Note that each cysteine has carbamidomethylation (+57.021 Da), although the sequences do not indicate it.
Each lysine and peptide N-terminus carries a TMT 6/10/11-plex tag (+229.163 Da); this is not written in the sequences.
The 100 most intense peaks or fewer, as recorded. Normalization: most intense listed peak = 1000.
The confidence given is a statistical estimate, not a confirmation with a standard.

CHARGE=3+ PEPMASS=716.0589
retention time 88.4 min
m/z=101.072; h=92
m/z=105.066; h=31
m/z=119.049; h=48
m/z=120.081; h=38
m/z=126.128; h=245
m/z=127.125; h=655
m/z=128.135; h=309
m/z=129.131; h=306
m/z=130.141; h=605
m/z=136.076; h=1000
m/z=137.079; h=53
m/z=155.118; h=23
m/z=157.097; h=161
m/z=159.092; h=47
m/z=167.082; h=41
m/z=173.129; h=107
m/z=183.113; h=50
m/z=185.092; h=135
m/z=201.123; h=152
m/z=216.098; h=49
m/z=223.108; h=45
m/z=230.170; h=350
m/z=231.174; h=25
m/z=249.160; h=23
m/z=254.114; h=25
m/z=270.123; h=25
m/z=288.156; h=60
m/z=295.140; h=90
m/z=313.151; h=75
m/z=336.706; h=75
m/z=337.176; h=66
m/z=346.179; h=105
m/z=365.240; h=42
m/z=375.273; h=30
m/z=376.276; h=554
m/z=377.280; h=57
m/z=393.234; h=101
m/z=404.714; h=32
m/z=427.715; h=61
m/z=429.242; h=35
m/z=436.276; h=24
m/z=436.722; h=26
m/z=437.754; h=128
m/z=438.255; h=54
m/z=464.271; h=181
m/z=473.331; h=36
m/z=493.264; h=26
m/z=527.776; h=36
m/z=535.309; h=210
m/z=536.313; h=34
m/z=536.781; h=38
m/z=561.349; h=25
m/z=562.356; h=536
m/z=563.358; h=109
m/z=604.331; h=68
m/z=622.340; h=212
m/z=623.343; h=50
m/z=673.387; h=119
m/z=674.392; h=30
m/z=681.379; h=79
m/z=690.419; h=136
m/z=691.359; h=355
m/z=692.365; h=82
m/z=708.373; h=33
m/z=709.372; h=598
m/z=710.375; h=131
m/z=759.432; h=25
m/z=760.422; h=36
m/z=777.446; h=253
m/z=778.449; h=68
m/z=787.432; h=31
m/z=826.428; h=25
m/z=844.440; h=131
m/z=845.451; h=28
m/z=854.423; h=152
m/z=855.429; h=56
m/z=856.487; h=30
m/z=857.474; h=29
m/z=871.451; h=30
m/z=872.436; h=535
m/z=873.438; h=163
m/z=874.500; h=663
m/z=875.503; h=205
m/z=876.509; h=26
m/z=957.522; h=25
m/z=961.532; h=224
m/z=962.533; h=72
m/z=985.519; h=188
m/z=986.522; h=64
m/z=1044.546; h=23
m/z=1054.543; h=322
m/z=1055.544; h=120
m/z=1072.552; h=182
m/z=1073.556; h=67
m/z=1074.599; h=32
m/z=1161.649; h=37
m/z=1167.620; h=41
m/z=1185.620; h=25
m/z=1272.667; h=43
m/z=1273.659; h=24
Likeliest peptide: YAASSYLSLSPSQWK (confident, 99%)
Modified residues: only the fixed ones | Intensity explained: 92% | Backbone bonds with an ion: 14 of 14 | Protein match: IgG lambda chain constant region (A0A291NH33) | Protein positions: 31-45
Annotated peaks: 376.276 [y1]; 562.356 [y2]; 690.419 [y3]; 777.446 [y4]; 874.500 [y5]; 437.754 [y5^2]; 961.532 [y6]; 1161.649 [y8]; 393.234 [b1]; 464.271 [b2]; 535.309 [b3]; 622.340 [b4]; 709.372 [b5]; 872.436 [b6]; 985.519 [b7]; 1072.552 [b8]; 1272.667 [b10]; 673.387 [y3-NH3]; 759.432 [y4-H2O]; 760.422 [y4-NH3]; 856.487 [y5-H2O]; 857.474 [y5-NH3]; 429.242 [y5-NH3^2]; 604.331 [b4-H2O]; 691.359 [b5-H2O]; 854.423 [b6-H2O]; 1054.543 [b8-H2O]; 1167.620 [b9-H2O]; 365.240 [a1]; 436.276 [a2]; 681.379 [a5]; 844.440 [a6]; 957.522 [a7]; 157.097 [int(SP-CO)]; 167.082 [int(SP-H2O)]; 173.129 [int(LS-CO)]; 183.113 [int(LS-H2O)]; 185.092 [int(SP)]; 201.123 [int(LS)]; 216.098 [int(SQ)]; 288.156 [int(SLS)]; 295.140 [int(PSQ-H2O)]; 313.151 [int(PSQ)]; 101.072 [imm. Q]; 136.076 [imm. Y]; 159.092 [imm. W]; 230.170 [tag ion]; 126.128 [tag reporter]; 127.125 [tag reporter]; 128.135 [tag reporter]; 129.131 [tag reporter]; 130.141 [tag reporter]; 137.079 [imm. Y iso1]; 231.174 [tag ion iso1]; 377.280 [y1 iso1]; 438.255 [y5^2 iso1]; 536.313 [b3 iso1]; 563.358 [y2 iso1]; 623.343 [b4 iso1]; 674.392 [y3-NH3 iso1]; 692.365 [b5-H2O iso1]; 710.375 [b5 iso1]; 778.449 [y4 iso1]; 845.451 [a6 iso1]; 855.429 [b6-H2O iso1]; 873.438 [b6 iso1]; 875.503 [y5 iso1]; 876.509 [y5 iso2]; 962.533 [y6 iso1]; 986.522 [b7 iso1]; 1055.544 [b8-H2O iso1]; 1073.556 [b8 iso1]

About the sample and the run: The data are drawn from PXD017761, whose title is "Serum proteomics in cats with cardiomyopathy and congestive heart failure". This one is from Felis catus. Experimental condition: material: serum. Proteolysis: trypsin. The experiment used Q Exactive as its mass spectrometer.